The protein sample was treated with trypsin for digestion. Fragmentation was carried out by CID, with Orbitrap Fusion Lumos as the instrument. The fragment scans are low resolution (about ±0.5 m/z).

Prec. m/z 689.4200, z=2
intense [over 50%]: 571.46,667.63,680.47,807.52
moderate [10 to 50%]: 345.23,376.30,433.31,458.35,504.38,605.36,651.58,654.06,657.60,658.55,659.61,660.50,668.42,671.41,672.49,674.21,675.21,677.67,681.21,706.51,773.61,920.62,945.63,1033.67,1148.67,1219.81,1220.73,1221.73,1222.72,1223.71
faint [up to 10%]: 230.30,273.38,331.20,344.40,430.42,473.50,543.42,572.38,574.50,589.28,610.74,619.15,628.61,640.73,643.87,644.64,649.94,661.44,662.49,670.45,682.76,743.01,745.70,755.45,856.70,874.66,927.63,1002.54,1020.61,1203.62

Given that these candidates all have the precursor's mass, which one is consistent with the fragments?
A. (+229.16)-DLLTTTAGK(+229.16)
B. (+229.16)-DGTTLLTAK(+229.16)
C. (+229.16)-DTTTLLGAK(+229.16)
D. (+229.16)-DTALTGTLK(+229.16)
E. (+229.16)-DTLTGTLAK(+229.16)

A ((+229.16)-DLLTTTAGK(+229.16)). Matching the b and y ions to the spectrum gives 16 for A, 6 for B, 6 for C, 4 for D and 7 for E.

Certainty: almost certain
Fragment annotation:
| m/z | ion |
|---|---|
| 376.30 | y1 |
| 433.31 | y2 |
| 504.38 | y3 |
| 605.36 | y4 |
| 706.51 | y5 |
| 807.52 | y6 |
| 920.62 | y7 |
| 1033.67 | y8 |
| 345.23 | b1 |
| 458.35 | b2 |
| 571.46 | b3 |
| 672.49 | b4 |
| 773.61 | b5 |
| 874.66 | b6 |
| 945.63 | b7 |
| 1002.54 | b8 |
| 755.45 | b5-H2O |
| 856.70 | b6-H2O |
| 927.63 | b7-H2O |
| 430.42 | a2 |
| 543.42 | a3 |
| 680.47 | parent-H2O++ |
| 572.38 | b3 13C |